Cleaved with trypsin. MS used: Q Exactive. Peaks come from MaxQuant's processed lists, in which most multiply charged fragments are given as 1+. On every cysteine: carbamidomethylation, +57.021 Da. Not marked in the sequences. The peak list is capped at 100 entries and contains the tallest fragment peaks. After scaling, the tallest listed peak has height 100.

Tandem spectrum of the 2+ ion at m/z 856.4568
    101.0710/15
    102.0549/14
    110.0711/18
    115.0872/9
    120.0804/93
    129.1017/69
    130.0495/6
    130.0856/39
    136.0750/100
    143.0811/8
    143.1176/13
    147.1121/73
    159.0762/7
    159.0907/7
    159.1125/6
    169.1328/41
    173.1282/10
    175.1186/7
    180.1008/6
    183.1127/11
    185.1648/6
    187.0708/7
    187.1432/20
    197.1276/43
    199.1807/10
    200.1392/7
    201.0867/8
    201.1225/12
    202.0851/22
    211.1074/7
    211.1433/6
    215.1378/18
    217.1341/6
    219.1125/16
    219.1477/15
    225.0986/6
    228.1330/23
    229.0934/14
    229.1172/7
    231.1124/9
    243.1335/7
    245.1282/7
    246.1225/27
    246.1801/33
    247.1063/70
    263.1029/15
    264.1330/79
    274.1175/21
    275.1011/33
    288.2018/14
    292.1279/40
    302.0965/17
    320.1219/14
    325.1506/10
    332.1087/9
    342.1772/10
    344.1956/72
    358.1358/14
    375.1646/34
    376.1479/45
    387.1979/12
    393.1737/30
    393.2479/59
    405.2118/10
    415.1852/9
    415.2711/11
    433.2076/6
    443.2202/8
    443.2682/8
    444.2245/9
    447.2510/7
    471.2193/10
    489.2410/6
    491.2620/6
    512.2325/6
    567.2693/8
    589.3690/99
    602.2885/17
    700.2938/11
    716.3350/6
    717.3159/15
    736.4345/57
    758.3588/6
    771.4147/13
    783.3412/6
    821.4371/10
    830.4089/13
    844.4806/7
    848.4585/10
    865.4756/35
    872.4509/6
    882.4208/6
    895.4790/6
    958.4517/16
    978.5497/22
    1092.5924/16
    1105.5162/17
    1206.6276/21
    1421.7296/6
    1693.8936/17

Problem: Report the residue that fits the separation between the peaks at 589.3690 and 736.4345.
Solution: The gap is 147.0655, which matches phenylalanine (F), residue mass 147.0684.

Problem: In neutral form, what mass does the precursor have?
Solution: Evaluating 2 × (m/z − 1.00728) gives 1710.899 Da.

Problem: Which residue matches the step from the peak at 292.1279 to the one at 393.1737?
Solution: A difference of 101.0458 is observed; it matches threonine (T), residue mass 101.0477.

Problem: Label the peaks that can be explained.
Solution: [(147.1121, "y1"), (246.1801, "y2"), (393.2479, "y3"), (589.3690, "y5"), (736.4345, "y6"), (865.4756, "y7"), (1092.5924, "y9"), (292.1279, "b2"), (393.1737, "b3"), (129.1017, "y1-H2O"), (130.0856, "y1-NH3"), (848.4585, "y7-NH3"), (274.1175, "b2-H2O"), (275.1011, "b2-NH3"), (375.1646, "b3-H2O"), (376.1479, "b3-NH3"), (602.2885, "b5-H2O"), (716.3350, "b6-H2O"), (717.3159, "b6-NH3"), (958.4517, "b8-H2O"), (1105.5162, "b9-H2O"), (101.0710, "a1"), (264.1330, "a2"), (169.1328, "int. PV-CO"), (187.1432, "int. TL-CO"), (197.1276, "int. PV"), (200.1392, "int. LN-CO"), (215.1378, "int. TL"), (217.1341, "int. FP-CO"), (228.1330, "int. LN"), (229.0934, "int. NN"), (243.1335, "int. LE"), (245.1282, "int. FP"), (342.1772, "int. LNN"), (344.1956, "int. FPV"), (443.2202, "int. TLNN"), (471.2193, "int. NNLE"), (491.2620, "int. FPVF"), (102.0549, "imm E"), (120.0804, "imm F"), (136.0750, "imm Y")]

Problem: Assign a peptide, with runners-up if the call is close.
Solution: QYTLNNLEFPVFVK - secure, 99%

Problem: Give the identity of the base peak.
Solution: For m/z 136.0750, the assignment is imm Y: the immonium ion of tyrosine.

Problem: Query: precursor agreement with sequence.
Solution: By calculation the m/z is 856.4563, which means an error of +0.5 ppm.

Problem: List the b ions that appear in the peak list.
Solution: b2 and b3.